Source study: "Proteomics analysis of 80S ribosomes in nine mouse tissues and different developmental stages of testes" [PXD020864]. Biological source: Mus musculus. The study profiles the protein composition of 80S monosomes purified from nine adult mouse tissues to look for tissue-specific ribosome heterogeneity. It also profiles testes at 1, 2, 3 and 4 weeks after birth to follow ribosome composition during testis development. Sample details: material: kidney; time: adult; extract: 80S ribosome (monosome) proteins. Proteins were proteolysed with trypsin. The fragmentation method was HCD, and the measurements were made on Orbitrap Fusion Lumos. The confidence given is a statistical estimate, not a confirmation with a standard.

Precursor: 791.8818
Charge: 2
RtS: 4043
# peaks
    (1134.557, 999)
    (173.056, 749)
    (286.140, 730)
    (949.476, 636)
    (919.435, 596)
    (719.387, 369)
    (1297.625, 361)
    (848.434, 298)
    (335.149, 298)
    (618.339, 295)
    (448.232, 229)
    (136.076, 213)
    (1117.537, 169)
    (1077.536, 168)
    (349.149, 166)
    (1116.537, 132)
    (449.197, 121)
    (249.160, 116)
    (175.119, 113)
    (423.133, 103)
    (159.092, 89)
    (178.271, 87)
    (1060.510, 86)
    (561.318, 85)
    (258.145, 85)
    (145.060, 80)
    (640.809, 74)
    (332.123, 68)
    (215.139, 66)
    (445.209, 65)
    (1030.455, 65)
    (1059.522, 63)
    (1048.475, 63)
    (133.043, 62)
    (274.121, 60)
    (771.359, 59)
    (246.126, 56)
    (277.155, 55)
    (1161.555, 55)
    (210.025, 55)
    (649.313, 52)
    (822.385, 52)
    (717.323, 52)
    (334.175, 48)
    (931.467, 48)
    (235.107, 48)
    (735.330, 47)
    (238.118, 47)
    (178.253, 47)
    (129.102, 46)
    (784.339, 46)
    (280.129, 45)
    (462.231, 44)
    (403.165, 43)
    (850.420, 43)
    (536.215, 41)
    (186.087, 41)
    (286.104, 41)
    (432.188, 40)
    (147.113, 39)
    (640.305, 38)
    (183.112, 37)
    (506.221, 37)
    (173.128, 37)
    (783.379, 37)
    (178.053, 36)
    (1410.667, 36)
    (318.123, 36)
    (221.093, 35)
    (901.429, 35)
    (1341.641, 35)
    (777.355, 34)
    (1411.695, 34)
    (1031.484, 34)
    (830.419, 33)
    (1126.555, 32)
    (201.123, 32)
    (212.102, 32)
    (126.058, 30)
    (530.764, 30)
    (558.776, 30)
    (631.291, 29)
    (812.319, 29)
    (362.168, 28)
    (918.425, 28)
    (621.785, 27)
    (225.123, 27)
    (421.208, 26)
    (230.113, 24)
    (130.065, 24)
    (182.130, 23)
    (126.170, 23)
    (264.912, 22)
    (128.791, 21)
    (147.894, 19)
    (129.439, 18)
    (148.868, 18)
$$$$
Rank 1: [Carbamyl]-EIYGQTETGLIC[Carbamidomethyl]R
Probability correct: 90%
PTMs: carbamylation on the N-terminus and carbamidomethylation on C12
Calculated mass: 1581.7457 Da
Bond coverage: 12 of 12
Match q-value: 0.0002
Protein match: Acyl-coenzyme A synthetase ACSM2, mitochondrial (Acsm2, Q8K0L3)
Location: 360-372
Taxon: Mus musculus
Measured neutral mass: 1581.749 Da
Order not shown by the fragments: none
Ion assignments:
1134.557  y10+
173.056  b1+
286.140  b2+
949.476  y8+
719.387  y6+
1297.625  y11+
848.434  y7+
335.149  y2+
618.339  y5+
448.232  y3+
136.076  immonium Y
1117.537  y10-H2O+ iso1
1077.536  y9+
349.149  int YGQ
1116.537  y10-H2O+
249.160  int IY-CO
175.119  y1+
1060.510  y9-NH3+
561.318  y4+
258.145  a2+
145.060  a1+
1059.522  y9-H2O+
133.043  immonium C(cam)
274.121  int IC[Carbamidomethyl]
246.126  int IC[Carbamidomethyl]-CO
277.155  int IY
649.313  y11++
717.323  b6-H2O+
334.175  int IYG
931.467  y8-H2O+
735.330  b6+
462.231  int IYGQ
186.087  int GQ
640.305  y11-H2O++
506.221  b4+
318.123  y2-NH3+
221.093  int YG
830.419  y7-H2O+
212.102  int QT-H2O
558.776  y10-H2O++
421.208  a3+
230.113  int QT